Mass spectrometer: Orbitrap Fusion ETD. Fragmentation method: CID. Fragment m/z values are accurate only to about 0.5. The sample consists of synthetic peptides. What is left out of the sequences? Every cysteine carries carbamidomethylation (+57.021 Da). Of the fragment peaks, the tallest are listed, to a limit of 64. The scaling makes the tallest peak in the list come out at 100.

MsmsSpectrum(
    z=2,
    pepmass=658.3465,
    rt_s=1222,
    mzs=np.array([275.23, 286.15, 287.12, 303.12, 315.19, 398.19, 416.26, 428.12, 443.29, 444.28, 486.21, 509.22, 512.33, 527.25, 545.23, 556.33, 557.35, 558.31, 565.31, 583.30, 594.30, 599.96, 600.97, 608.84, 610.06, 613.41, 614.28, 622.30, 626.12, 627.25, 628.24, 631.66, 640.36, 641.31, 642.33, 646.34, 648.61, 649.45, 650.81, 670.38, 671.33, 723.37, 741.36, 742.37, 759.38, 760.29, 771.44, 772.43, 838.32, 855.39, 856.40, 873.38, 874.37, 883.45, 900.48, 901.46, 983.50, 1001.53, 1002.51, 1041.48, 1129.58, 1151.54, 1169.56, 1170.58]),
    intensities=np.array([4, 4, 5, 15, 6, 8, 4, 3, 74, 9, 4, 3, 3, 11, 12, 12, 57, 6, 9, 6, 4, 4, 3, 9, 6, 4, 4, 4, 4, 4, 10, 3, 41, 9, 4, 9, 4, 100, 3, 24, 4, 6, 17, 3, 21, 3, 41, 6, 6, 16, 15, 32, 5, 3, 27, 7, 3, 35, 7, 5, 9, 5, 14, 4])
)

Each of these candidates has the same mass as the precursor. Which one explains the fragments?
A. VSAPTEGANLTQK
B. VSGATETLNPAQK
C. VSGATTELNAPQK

B
Ion types: b and y; matched: 7 for A, 18 for B and 16 for C.

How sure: 99%
Assignments:
275.23 y2
287.12 a4
315.19 b4
398.19 b5-H2O
416.26 b5
443.29 y4
444.28 y4 iso1
527.25 b6-H2O
545.23 b6
556.33 y11-H2O 2+
557.35 y5
558.31 y5 iso1
565.31 y11 2+
608.84 y12 2+
628.24 b7-H2O
646.34 b7
649.45 p-H2O 2+
670.38 y6
671.33 y6 iso1
741.36 b8-H2O
742.37 b8-H2O iso1
759.38 b8
760.29 b8 iso1
771.44 y7
772.43 y7 iso1
855.39 b9-H2O
873.38 b9
874.37 b9 iso1
883.45 y8-NH3
900.48 y8
901.46 y8 iso1
983.50 y9-H2O
1001.53 y9
1002.51 y9 iso1
1041.48 b11
1129.58 y11
1151.54 b12-H2O
1169.56 b12
1170.58 b12 iso1